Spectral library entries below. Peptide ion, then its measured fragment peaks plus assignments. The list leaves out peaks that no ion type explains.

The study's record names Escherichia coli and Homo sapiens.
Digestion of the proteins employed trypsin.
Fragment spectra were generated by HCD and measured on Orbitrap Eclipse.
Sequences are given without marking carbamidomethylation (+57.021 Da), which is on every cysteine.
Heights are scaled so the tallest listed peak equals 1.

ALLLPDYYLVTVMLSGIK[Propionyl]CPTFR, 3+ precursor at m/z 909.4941
-----
- 298.2122[1.000] <b3>
- 1121.5758[0.771] <y9>
- 185.1280[0.749] <b2>
- 864.4388[0.642] <y6>
- 1034.5422[0.464] <y8>
- 680.3179[0.461] <y5>
- 520.2883[0.455] <y4>
- 1365.6967[0.281] <y11>
- 157.1335[0.251] <a2>
- 1234.6656[0.233] <y10>
- 411.2971[0.230] <b4>
- 376.1507[0.224] <internal-PDY>
- 652.2987[0.223] <internal-PDYYL>
- 175.1186[0.210] <y1>
- 1566.8293[0.193] <y13 isotope>
- 1565.8151[0.175] <y13>
- 120.0806[0.168] <F immonium>
- 751.3659[0.163] <internal-PDYYLV>
- 539.2148[0.150] <internal-PDYY>
- 201.1227[0.149] <internal-VT>
-----
Confidence: 0.90